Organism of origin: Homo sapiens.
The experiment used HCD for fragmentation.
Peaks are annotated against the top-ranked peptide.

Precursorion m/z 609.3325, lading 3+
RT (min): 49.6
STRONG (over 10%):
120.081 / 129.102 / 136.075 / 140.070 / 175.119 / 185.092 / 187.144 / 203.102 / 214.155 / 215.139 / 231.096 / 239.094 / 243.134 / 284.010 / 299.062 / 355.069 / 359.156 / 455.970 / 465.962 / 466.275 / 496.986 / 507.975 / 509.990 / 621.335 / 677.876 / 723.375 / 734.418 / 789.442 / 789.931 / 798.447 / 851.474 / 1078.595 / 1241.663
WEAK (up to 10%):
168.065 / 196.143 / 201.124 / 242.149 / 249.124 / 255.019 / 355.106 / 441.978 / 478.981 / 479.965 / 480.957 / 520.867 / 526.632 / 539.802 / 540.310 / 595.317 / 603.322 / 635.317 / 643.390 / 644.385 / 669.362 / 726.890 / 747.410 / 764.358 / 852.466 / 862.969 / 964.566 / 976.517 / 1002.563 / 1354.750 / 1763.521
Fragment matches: y(1)+ (175.12); y(3)+ (466.28); y(4)+ (595.32); y(5)+ (723.38); y(6)+ (851.47); y(8)+ (1078.60); y(8)++ (539.80); y(9)+ (1241.66); y(9)++ (621.34); y(10)+ (1354.75); y(10)++ (677.88); y(11)++ (734.42); y(12)++ (798.45); y(13)++ (862.97); b(2)+ (231.10); b(3)+ (359.16); y(10)-NH3++ (669.36); y(12)-H2O++ (789.44); y(12)-NH3++ (789.93); a(2)+ (203.10); p-H2O+++ (603.32); internal QI-CO (214.16); internal QI (242.15); imm. Y (136.08)
Assignment: TEQILYNIKQEYKR - confident, 99%
Modifications: none | Chemical formula: C82H132N22O25 | Mass error: +1.2 ppm | Matched intensity: 56% | Taxon: Homo sapiens | Order not shown by the fragments: N7-I8, Y12-K13